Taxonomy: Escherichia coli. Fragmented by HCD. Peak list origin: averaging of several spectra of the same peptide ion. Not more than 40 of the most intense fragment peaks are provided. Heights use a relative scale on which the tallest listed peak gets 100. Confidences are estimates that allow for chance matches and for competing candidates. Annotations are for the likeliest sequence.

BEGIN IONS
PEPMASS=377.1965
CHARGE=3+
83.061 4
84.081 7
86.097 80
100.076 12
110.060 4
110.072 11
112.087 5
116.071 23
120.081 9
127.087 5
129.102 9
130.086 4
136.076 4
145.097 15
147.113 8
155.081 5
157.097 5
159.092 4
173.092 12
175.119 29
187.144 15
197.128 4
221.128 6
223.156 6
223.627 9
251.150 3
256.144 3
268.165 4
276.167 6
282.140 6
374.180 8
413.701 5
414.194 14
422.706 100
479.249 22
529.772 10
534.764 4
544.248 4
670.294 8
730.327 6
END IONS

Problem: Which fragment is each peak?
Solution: 422.706 y(6)(2+), 86.097 imm L/I, 175.119 y(1), 479.249 y(7)(2+), 145.097 a(2), 414.194 y(6)-NH3(2+), 173.092 b(2), 529.772 y(8)(2+), 223.627 y(3)(2+), 670.294 PWDRD internal, 374.180 y(5)(2+), 282.140 y(6)(3+), 730.327 y(5)-NH3, 155.081 b(2)-H2O, 413.701 y(6)-H2O(2+), 112.087 imm R-NH3, 544.248 y(4)-NH3, 268.165 b(3)-H2O, 159.092 imm W

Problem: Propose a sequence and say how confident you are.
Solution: {"ATIPWDRDR": "99%"}